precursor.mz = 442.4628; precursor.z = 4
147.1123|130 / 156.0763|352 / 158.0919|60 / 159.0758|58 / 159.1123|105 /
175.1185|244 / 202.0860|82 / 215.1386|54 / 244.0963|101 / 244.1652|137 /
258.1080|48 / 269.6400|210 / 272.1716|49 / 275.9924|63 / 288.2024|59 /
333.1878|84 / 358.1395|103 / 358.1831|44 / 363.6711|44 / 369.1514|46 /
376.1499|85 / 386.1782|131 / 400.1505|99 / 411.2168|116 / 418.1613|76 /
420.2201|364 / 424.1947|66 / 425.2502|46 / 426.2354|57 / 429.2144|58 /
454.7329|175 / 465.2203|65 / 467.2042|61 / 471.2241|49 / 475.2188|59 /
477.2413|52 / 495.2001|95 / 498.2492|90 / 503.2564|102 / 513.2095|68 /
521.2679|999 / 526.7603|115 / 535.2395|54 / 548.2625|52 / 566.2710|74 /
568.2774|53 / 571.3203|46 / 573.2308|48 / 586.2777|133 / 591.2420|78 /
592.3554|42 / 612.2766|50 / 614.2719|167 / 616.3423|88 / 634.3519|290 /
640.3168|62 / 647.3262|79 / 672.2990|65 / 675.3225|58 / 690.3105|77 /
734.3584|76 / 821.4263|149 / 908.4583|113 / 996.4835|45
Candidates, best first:
* DGRGPMTGSSGGDR(me2)GGFK | long shot
Explained peaks:
147.1123|130 y1 / 156.0763|352 b3-H2O++ / 158.0919|60 unknown / 159.0758|58 unknown / 159.1123|105 unknown /
175.1185|244 unknown / 202.0860|82 unknown / 215.1386|54 unknown / 244.0963|101 unknown / 244.1652|137 unknown /
258.1080|48 unknown / 269.6400|210 unknown / 272.1716|49 unknown / 275.9924|63 unknown / 288.2024|59 unknown /
333.1878|84 unknown / 358.1395|103 unknown / 358.1831|44 a4 / 363.6711|44 unknown / 369.1514|46 b4-NH3 /
376.1499|85 unknown / 386.1782|131 b4 / 400.1505|99 unknown / 411.2168|116 y8++ / 418.1613|76 unknown /
420.2201|364 unknown / 424.1947|66 unknown / 425.2502|46 unknown / 426.2354|57 unknown / 429.2144|58 unknown /
454.7329|175 y9++ / 465.2203|65 b5-H2O / 467.2042|61 unknown / 471.2241|49 unknown / 475.2188|59 unknown /
477.2413|52 unknown / 495.2001|95 unknown / 498.2492|90 y10++ / 503.2564|102 unknown / 513.2095|68 unknown /
521.2679|999 unknown / 526.7603|115 y11++ / 535.2395|54 unknown / 548.2625|52 unknown / 566.2710|74 unknown /
568.2774|53 y12-H2O++ / 571.3203|46 unknown / 573.2308|48 unknown / 586.2777|133 a6 / 591.2420|78 unknown /
592.3554|42 y5 / 612.2766|50 unknown / 614.2719|167 b6 / 616.3423|88 unknown / 634.3519|290 unknown /
640.3168|62 unknown / 647.3262|79 unknown / 672.2990|65 unknown / 675.3225|58 unknown / 690.3105|77 unknown /
734.3584|76 unknown / 821.4263|149 y8 / 908.4583|113 y9 / 996.4835|45 unknown

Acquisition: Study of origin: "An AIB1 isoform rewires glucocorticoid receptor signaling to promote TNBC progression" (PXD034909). Origin (species): Homo sapiens. Sample details: strain: HEK-293T; material: cells; genotype: transient overexpression of murine AIB1 exon 5 skipped isoform (AIB1∆5); time: 24 h after transfection; treatment: pull-down with anti-AIB1 antibody; extract: AIB1 immunoprecipitate. Digestion of the proteins employed trypsin. Data were collected with HCD fragmentation on Orbitrap Fusion Lumos.